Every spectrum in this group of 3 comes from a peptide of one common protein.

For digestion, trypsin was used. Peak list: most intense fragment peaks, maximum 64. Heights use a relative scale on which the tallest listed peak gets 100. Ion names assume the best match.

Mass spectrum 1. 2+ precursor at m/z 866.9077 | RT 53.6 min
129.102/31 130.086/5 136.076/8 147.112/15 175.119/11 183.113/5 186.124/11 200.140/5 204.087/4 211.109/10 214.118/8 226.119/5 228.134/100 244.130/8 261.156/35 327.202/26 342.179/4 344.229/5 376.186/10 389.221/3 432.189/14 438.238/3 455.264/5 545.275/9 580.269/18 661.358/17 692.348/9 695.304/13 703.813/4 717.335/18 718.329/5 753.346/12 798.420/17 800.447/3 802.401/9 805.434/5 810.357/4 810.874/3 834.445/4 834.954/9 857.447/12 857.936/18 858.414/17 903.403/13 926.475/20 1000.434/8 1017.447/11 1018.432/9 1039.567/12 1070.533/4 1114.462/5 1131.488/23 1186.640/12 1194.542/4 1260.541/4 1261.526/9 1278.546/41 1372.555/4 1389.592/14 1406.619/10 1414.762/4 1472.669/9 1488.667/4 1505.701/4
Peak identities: 147.11 y1 +K, 261.16 y2 +N, 376.19 y3 +D, 580.27 y5 +GF, 717.34 y6 +H, 903.40 y8 +GE, 1017.45 y9 +N, 1131.49 y10 +N, 1278.55 y11 +F, 1406.62 y12 +Q, 703.81 y12(2+), 1505.70 y13 +V, 753.35 y13(2+), 810.36 y14(2+) +N, 228.13 b2 +IN, 327.20 b3 +V, 455.26 b4 +Q, 1472.67 b13, 129.10 y1-H2O, 130.09 y1-NH3, 244.13 y2-NH3, 1000.43 y9-NH3, 1114.46 y10-NH3, 1260.54 y11-H2O, 1261.53 y11-NH3, 1389.59 y12-NH3, 695.30 y12-NH3(2+), 1488.67 y13-NH3, 211.11 b2-NH3, 438.24 b4-NH3, 200.14 a2, 858.41 precursor-NH3(2+), 186.12 internal-NV-CO, 214.12 internal-NV, 342.18 internal-NVQ
Rank 1: INVQFNNGEHGFDNK [firm, 99%]

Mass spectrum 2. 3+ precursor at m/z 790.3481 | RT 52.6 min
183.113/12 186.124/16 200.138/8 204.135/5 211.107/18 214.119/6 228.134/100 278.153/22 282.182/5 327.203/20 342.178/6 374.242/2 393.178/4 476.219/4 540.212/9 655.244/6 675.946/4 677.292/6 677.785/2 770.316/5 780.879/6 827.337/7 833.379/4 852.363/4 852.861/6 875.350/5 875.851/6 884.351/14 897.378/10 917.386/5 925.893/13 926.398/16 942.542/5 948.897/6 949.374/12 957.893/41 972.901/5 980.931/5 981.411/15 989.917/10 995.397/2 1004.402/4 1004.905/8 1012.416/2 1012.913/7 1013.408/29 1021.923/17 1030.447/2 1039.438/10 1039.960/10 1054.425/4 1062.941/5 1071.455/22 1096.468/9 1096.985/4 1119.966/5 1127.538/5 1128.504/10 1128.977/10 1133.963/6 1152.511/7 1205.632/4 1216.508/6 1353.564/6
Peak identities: 278.15 y2 +MK, 393.18 y3 +D, 540.21 y4 +M[Oxidation], 655.24 y5 +D, 897.38 y7 +NK, 1012.42 y8 +D, 1216.51 y10 +GF, 1353.56 y11 +H, 677.29 y11(2+), 770.32 y13(2+) +GE, 827.34 y14(2+) +N, 884.35 y15(2+) +N, 957.89 y16(2+) +F, 1021.92 y17(2+) +Q, 1071.46 y18(2+) +V, 228.13 b2 +IN, 327.20 b3 +V, 476.22 y4-CH4SO, 833.38 y7-CH4SO, 852.36 y15-CH4SO(2+), 875.35 y15-H2O(2+), 875.85 y15-NH3(2+), 925.89 y16-CH4SO(2+), 948.90 y16-H2O(2+), 949.37 y16-NH3(2+), 989.92 y17-CH4SO(2+), 1012.91 y17-H2O(2+), 1013.41 y17-NH3(2+), 1062.94 y18-NH3(2+), 1119.97 y19-NH3(2+), 211.11 b2-NH3, 200.14 a2, 186.12 internal-NV-CO, 214.12 internal-NV, 342.18 internal-NVQ, 852.86 y15-CH4SO(2+) isotope, 926.40 y16-CH4SO(2+) isotope
Rank 1: INVQFNNGEHGFDNKDM[Oxidation]DMK [firm, 98%]

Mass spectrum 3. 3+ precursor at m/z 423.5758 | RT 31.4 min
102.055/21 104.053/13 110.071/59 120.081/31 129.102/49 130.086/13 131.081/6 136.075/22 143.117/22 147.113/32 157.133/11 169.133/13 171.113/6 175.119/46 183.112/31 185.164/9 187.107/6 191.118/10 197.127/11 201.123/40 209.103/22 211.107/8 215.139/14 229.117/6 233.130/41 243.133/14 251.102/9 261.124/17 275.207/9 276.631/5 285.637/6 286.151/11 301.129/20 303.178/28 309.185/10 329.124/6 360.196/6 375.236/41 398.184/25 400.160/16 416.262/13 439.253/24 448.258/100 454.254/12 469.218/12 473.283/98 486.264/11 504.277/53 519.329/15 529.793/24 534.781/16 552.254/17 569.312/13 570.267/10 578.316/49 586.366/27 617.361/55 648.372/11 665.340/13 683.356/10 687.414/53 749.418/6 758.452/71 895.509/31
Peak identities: 175.12 y1 +R, 303.18 y2 +Q, 416.26 y3 +I, 473.28 y4 +G, 586.37 y5 +L, 687.41 y6 +T, 758.45 y7 +A, 895.51 y8 +H, 448.26 y8(2+), 529.79 y9(2+) +Y, 578.32 y10(2+) +P, 683.36 b6, 286.15 y2-NH3, 439.25 y8-H2O(2+), 569.31 y10-H2O(2+), 665.34 b6-H2O, 143.12 internal-LG-CO, 171.11 internal-LG, 197.13 internal-TL-H2O, 209.10 internal-HA, 215.14 internal-TL, 233.13 internal-PY-CO, 261.12 internal-PY, 301.13 internal-YH, 398.18 internal-PYH, 469.22 internal-PYHA, 570.27 internal-PYHAT, 110.07 imm(H), 136.08 imm(Y)
Rank 1: LPYHATLGIQR [firm, 99%]

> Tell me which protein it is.
Ectonucleotide pyrophosphatase/phosphodiesterase family member 7 (ENPP7, Q6UWV6, Homo sapiens).

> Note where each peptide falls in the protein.
LPYHATLGIQR (107-117), INVQFNNGEHGFDNK (344-358), INVQFNNGEHGFDNKDMDMK (344-363).

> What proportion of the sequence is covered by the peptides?
The protein has 458 residues and they cover 31 of them (7%).